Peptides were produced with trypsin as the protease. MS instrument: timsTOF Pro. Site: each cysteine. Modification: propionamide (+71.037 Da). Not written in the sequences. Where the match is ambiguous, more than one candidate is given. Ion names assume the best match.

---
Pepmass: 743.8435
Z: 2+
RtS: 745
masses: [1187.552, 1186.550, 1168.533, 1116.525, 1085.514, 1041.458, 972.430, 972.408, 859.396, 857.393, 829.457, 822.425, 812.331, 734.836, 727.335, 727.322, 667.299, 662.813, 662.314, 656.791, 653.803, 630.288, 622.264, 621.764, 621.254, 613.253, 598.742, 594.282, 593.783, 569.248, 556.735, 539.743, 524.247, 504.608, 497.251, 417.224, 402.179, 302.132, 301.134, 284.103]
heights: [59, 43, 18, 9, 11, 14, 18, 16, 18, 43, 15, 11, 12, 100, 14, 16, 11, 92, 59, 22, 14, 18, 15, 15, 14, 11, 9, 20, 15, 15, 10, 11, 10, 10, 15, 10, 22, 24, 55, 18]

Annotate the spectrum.
ion	m/z
y7	857.393
y8 +N[Deamidated]	972.430
y9 +I	1085.514
y10 +T	1186.550
y10^2+	593.783
y11^2+ +H	662.314
b2 +YH	301.134
b3 +T	402.179
b5 +IN[Deamidated]	630.288
b9^2+	556.735
b10^2+ +E	621.254
y10-H2O	1168.533
y11-NH3^2+	653.803
b4-H2O	497.251
b5-NH3	613.253
precursor-H2O^2+	734.836
y10^2+ iso1	594.282
y11^2+ iso1	662.813
y10 iso1	1187.552

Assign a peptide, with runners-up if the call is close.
{"YHTIN[Deamidated]GHNCEVK": "confident"}

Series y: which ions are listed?
y7, y8, y9, y10 and y11.

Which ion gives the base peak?
m/z 734.836 is assigned as precursor-H2O^2+, that is, the whole peptide after loss of water.